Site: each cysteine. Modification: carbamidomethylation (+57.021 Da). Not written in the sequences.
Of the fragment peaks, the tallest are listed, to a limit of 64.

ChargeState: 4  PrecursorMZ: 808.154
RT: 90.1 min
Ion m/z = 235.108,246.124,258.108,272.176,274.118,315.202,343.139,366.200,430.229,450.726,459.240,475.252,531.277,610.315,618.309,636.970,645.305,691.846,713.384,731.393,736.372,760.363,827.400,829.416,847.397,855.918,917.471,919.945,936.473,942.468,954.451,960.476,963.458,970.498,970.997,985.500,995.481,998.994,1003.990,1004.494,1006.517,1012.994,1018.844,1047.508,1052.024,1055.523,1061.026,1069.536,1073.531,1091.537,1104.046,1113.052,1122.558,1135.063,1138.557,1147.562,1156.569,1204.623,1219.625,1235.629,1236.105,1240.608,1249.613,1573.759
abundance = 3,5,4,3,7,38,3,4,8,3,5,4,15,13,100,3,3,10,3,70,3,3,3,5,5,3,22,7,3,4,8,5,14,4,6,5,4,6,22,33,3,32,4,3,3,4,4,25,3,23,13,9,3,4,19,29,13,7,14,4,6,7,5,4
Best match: SSTFLSHSISNQANVHQSVISSWLSTDPAK isolated at M+1
Reliability: high, 90%
Chemical formula: C140H218N40O48
Share of listed intensity explained: 82%
Protein match: Nucleoporin Nup43 (NUP43, Q8NFH3)
Location: 308-337
Organism: Homo sapiens
Measured neutral mass: 3228.587 Da (M+1 peak)
Residues the ladder does not order: T3-H7, N11-Q12, A13-V15, P28-K30
Fragment matches: 246.12 SW-CO internal, 258.11 b3-H2O+, 274.12 SW internal, 315.20 y3+, 366.20 y7++, 430.23 y4+, 450.73 y8-NH3++, 459.24 y8++, 531.28 y5+, 618.31 y6+, 645.31 b12++, 713.38 y7-H2O+, 731.39 y7+, 760.36 b7+, 847.40 b8+, 855.92 b16++, 917.47 y8+, 919.95 b17++, 942.47 b9-H2O+, 954.45 b18-H2O++, 960.48 b9+, 963.46 b18++, 970.50 y18++, 971.00 y18++ M+1, 1003.99 b19-H2O++, 1004.49 b19-H2O++ M+1, 1012.99 b19++, 1018.84 y28+++, 1047.51 b10+, 1061.03 b20-NH3++, 1069.54 b20++, 1073.53 y10-H2O+, 1091.54 y10+, 1104.05 b21-H2O++, 1113.05 b21++, 1135.06 y21++, 1147.56 b22-H2O++, 1156.57 b22++, 1204.62 y11+, 1240.61 b23-H2O++, 1249.61 b23++, 1573.76 b15+

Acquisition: Origin (species): Homo sapiens. Recorded for this sample: strain: U2OS; treatment: untreated; time: 0 h; extract: His10-SUMO-2 conjugate purification (denaturing). The proteins underwent trypsin digestion. Which fragmentation method? HCD.